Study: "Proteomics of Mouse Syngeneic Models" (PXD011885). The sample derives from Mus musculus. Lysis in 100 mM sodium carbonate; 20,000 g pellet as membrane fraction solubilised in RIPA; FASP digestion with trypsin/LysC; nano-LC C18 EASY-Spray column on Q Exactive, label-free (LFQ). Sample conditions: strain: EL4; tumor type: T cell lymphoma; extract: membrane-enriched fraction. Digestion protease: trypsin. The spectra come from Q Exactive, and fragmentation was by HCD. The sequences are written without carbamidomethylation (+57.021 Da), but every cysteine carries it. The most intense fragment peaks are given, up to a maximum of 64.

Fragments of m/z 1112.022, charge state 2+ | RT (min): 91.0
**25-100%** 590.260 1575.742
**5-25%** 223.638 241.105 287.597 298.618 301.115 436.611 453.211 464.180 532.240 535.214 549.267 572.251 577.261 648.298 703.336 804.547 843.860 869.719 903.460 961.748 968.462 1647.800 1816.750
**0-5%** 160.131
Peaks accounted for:
y5 590.260
y8 +LSL 903.460
y15 1575.742
b5 464.180
b6 +L 577.261
b7 +A 648.298
y5-H2O 572.251
a6 549.267
Possible peptides:
1) GGDYALAPGSQTSDLSLPDCKA (90%)
Modified residues: only the fixed ones
Molecular formula: C93H147N25O36S
Monoisotopic mass: 2222.0161 Da
Share of listed intensity explained: 58%
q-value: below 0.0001
Protein: MHC H-2K antigen (H2-K1, Q31141)
Residues: 339-360
Precursor neutral mass: 2222.029 Da
Order taken from the database: G1-A5, P8-D14, L15-L17, P18-A22